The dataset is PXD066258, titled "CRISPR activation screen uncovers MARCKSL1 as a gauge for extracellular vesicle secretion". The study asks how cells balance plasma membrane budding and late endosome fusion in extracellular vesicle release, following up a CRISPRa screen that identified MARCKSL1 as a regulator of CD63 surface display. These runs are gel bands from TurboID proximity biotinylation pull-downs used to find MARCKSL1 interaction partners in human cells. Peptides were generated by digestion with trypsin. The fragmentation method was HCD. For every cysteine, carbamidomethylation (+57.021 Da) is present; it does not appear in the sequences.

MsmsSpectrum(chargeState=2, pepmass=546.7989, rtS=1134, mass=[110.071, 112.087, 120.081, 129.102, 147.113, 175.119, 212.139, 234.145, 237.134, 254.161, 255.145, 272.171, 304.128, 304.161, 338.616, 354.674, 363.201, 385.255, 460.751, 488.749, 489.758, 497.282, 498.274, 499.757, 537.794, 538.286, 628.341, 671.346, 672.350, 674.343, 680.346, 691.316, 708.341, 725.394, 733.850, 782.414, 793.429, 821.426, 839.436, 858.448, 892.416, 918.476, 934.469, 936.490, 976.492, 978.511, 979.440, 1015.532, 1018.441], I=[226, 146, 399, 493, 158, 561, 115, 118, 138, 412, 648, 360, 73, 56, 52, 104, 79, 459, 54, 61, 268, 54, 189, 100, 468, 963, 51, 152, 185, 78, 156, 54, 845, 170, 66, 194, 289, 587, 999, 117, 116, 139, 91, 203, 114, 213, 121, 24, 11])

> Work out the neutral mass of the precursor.
With 1.00728 as the proton mass, (m/z − 1.00728) × 2 = 1091.583 Da.

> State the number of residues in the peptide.
It contains 11 residues.

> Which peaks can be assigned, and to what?
175.119 y1 +R, 272.171 y2 +P, 385.255 y3 +L, 628.341 y6 +GGE, 725.394 y7 +P, 363.201 y7(2+), 782.414 y8 +G, 839.436 y9 +G, 498.274 y10(2+) +R, 254.161 b2 +PR, 708.341 b8, 354.674 b8(2+), 821.426 b9 +L, 918.476 b10 +P, 255.145 y2-NH3, 978.511 y10-NH3, 489.758 y10-NH3(2+), 237.134 b2-NH3, 691.316 b8-NH3, 680.346 a8, 793.429 a9, 537.794 prec-H2O(2+), 538.286 prec-NH3(2+), 112.087 imm. R-NH3

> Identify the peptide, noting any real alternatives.
- PRGGPGGELPR | 99%

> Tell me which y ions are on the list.
y1, y2, y3, y6, y7, y8, y9 and y10.

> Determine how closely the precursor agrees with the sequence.
Theoretical m/z 546.7991; mass error -0.3 ppm.